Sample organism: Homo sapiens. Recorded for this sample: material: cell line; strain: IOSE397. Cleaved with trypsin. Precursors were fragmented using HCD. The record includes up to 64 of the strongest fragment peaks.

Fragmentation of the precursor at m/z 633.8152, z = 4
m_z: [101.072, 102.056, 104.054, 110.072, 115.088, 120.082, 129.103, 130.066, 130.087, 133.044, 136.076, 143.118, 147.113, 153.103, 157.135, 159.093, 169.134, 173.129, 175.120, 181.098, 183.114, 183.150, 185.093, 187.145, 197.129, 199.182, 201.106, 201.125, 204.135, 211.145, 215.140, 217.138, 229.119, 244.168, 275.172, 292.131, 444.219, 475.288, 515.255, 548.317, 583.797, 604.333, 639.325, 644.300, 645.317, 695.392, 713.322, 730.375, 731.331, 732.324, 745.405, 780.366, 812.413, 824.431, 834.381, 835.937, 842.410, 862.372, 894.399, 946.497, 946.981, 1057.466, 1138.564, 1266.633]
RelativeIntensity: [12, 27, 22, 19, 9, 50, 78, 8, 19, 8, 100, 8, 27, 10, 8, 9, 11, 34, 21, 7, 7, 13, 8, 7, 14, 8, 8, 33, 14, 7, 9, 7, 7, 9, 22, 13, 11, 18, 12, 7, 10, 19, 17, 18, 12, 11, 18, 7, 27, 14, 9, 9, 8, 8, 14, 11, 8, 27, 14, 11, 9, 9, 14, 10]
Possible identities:
1) SRAEAESMYQIKYEELQ(deam)SLAGK (confidence 99%)
Modifications: deamidation on Q17
Elemental formula: C109H174N28O39S
Monoisotopic mass: 2531.2214 Da
Explained intensity: 50%
Source protein: Keratin, type II cytoskeletal 8 (KRT8, P05787)
Protein positions: 274-295
Neutral mass: 2531.232 Da
Stretches of unproven order: S1-E4, Y9-K12, Y13-L16, S18-L19
What each peak is: {"136.076": "Y immonium", "129.103": "y1-H2O", "102.056": "E immonium", "862.372": "b8", "147.113": "y1", "731.331": "b7", "275.172": "y3", "104.054": "M immonium", "604.333": "y6", "130.087": "y1-NH3", "713.322": "b7-H2O", "475.288": "y5", "644.300": "b6", "834.381": "a8", "1138.564": "y10", "204.135": "y2", "101.072": "Q immonium", "515.255": "b5", "835.937": "y14++", "444.219": "b4", "745.405": "y13-H2O++"}